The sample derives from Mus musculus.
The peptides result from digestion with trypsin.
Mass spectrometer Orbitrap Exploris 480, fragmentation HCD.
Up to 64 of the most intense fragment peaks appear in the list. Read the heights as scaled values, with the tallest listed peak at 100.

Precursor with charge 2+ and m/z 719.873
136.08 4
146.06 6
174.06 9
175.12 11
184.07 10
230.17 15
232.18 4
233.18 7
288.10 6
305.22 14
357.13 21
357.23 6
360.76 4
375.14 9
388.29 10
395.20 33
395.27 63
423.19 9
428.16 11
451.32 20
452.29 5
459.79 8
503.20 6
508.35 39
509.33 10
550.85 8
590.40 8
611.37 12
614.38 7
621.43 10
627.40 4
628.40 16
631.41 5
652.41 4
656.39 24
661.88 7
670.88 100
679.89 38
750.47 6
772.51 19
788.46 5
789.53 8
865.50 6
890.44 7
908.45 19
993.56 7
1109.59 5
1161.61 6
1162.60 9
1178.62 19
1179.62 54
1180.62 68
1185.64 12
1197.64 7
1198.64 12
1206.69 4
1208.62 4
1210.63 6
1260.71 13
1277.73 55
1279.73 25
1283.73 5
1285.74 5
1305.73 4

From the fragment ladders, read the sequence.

At charge 2+, a precursor m/z of 719.873 gives a neutral mass of 1437.731 Da.

y ions, from the C-terminus, starting at water plus a proton (19.018):
y1 451.32: +432.30 = K(+304.21)
y2 508.35: +57.03 = G
y3 621.43: +113.08 = L/I
y4 750.47: +129.04 = E
y5 865.50: +115.03 = D
y? 993.56: +128.06 = a gap consistent with Q, or A + G
Gap from the last y ion to MH+: 445.18 = residues left unassigned

b series, read from the N-terminus, beginning at a proton (1.007):
b1 174.06: +173.05 = M with the terminal +42.01
b2 288.10: +114.04 = N
b3 375.14: +87.04 = S
b? 503.20: +128.06 = a gap consistent with Q, or A + G

From b 375.14, y 993.56 and the neutral mass: 71.05 = A
From b 503.20, y 993.56 and the neutral mass: 57.01 = G
From b 503.20, y 865.50 and the neutral mass: 71.05 = A

The matched sequence, [Acetyl]-MNSAGADEIGK[TMTpro], has a theoretical mass of 1437.709 Da. The steps do not tell L from I, so the letters chosen there are not shown by the ladders.

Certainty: 90%
Peak annotations:
mz,ion
451.32,y1
508.35,y2
621.43,y3
750.47,y4
865.50,y5
993.56,y7
174.06,b1
288.10,b2
375.14,b3
503.20,b5
357.13,b3-H2O
428.16,b4-H2O
146.06,a1
305.22,tag ion